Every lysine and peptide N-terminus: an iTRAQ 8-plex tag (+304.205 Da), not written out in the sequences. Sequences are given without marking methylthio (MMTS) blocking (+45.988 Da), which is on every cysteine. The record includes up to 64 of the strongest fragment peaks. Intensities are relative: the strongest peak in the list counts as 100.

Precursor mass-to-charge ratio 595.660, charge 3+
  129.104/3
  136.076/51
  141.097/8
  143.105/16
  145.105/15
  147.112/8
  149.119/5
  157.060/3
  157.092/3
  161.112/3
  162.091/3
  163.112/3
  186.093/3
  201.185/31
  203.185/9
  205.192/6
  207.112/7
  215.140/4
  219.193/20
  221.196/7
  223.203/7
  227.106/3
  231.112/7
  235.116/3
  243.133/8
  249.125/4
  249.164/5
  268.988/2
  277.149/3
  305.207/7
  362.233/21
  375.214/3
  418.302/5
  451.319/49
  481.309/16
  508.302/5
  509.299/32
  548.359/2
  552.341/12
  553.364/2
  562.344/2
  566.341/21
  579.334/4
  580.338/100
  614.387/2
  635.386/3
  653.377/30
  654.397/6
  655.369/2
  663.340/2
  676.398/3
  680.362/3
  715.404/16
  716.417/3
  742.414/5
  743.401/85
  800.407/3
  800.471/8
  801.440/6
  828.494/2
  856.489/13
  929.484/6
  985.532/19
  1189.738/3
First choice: GFAYIEFSDK, 0.99
Elemental formula: C70[13C]14H125N17[15N]2O23; Matched intensity: 65%; Residues whose order the peaks leave open: none
Marked peaks: y1 451.319; y2 566.341; y3 653.377; y5 929.484; b1 362.233; b2 509.299; b3 580.338; b4 743.401; b5 856.489; b6 985.532; a2 481.309; a3 552.341; a4 715.404; a5 828.494; internal IE-28 215.140; internal IE 243.133; immonium Y 136.076

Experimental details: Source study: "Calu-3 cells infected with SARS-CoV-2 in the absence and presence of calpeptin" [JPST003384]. Origin (species): Homo sapiens. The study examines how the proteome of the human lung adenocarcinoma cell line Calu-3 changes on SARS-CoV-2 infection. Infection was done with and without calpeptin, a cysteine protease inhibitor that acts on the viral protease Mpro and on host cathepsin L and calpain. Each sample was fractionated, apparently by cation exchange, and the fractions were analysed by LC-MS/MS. Recorded for this sample: strain: Calu-3; material: cells. The proteins had been digested by trypsin. Acquired on TripleTOF 5600.